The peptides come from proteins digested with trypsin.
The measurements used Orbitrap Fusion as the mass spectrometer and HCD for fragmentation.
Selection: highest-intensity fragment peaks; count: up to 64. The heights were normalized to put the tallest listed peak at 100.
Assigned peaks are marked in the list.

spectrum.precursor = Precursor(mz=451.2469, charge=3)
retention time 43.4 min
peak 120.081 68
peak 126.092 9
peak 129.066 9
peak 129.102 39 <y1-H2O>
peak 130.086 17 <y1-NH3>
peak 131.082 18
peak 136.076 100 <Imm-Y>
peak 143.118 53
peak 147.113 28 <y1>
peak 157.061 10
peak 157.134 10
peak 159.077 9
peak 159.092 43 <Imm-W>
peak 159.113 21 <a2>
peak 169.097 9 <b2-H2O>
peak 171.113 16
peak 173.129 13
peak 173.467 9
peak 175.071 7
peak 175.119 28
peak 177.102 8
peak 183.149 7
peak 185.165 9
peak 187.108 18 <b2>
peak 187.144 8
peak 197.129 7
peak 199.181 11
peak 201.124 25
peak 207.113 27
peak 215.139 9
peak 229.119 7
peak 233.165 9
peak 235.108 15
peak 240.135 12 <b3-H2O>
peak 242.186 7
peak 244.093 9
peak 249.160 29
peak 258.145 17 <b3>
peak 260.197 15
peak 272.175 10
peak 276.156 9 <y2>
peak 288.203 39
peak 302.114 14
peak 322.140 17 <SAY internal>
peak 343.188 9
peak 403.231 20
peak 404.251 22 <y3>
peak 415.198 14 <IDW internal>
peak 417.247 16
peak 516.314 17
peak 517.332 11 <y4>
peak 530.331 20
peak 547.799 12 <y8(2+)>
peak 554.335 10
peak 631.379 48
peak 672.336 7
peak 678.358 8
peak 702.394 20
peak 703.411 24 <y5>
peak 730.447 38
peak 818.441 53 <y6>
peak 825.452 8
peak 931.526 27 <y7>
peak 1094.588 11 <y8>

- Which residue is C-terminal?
  K (lysine).

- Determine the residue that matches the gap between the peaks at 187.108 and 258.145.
  The gap is 71.037, which matches alanine (A), residue mass 71.037.

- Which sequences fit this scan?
  VSAYIDWIKEK (prob. 99%)

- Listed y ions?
  y1, y2, y3, y4, y5, y6, y7 and y8.

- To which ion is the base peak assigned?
  Assignment for m/z 136.076: Imm-Y, i.e. the immonium ion of tyrosine.

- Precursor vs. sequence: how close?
  The calculated m/z comes out at 451.2467, for an error of +0.4 ppm.